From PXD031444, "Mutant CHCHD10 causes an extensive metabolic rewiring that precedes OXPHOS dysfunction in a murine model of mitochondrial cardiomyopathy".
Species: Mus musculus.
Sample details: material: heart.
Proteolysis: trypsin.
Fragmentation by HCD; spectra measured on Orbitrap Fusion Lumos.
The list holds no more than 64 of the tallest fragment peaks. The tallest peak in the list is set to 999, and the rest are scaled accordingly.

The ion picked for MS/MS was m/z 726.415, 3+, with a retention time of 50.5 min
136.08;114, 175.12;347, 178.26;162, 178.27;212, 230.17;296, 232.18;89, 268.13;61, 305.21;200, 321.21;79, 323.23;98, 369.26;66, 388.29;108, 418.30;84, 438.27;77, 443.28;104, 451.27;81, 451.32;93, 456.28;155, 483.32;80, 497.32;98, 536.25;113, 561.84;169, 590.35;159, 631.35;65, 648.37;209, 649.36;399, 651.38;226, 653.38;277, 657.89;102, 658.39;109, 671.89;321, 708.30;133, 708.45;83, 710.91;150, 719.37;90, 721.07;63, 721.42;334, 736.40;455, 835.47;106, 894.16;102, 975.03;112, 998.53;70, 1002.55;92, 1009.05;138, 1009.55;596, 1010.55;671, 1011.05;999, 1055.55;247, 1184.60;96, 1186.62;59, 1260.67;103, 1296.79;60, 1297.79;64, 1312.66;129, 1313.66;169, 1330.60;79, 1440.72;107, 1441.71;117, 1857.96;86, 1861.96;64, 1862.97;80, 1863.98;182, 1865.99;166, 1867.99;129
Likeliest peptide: (tmtpro)-K(tmtpro)QGAEGYVPTSYLR
Confidence: 99%
Mods: a TMTpro tag on the N-terminus and a TMTpro tag on K1
Explained intensity: 32%
Cleavages seen: 9 of 13
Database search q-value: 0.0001
Protein match: Cdc42-interacting protein 4 (Trip10, Q8CJ53)
Organism: Mus musculus
Observed mass: 2176.223 Da
Interpreted peaks: 136.08 Y immonium, 175.12 y1, 305.21 whole tag, 369.26 b1(2+), 451.27 y3, 497.32 b4(2+), 561.84 b5(2+), 590.35 b6(2+), 671.89 b7(2+), 719.37 y6-NH3, 721.42 b8(2+), 736.40 y6, 835.47 y7, 998.53 y8, 1055.55 y9, 1184.60 y10, 1312.66 y12, 1313.66 y12 M+1, 1440.72 y13, 1441.71 y13 M+1